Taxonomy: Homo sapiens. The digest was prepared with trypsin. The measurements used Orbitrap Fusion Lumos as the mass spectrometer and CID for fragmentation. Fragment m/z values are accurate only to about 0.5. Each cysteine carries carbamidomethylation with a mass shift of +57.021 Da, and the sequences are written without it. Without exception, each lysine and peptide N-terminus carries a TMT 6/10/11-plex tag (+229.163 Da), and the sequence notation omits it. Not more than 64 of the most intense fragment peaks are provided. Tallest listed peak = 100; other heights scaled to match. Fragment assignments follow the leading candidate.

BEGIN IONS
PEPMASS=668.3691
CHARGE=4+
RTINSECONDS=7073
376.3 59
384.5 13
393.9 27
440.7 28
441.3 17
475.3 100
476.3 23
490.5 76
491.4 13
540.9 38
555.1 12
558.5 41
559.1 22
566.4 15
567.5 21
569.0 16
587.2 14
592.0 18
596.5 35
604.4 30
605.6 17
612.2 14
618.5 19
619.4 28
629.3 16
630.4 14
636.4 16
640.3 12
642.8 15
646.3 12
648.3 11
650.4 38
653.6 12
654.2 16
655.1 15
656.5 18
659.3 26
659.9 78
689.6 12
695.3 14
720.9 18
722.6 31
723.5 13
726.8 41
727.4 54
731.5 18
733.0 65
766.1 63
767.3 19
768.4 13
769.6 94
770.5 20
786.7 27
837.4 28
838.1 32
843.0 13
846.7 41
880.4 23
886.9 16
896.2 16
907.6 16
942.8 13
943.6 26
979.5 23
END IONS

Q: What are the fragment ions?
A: 376.3 = y1, 475.3 = y2, 689.6 = y4, 731.5 = y11++, 846.7 = y13++, 896.2 = y14++, 636.4 = b3, 880.4 = b5, 979.5 = b6, 769.6 = b11++, 843.0 = b12++, 907.6 = b13++

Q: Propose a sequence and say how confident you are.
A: FVCMLVTEDNVFEAPTIVK
ID confidence: 99%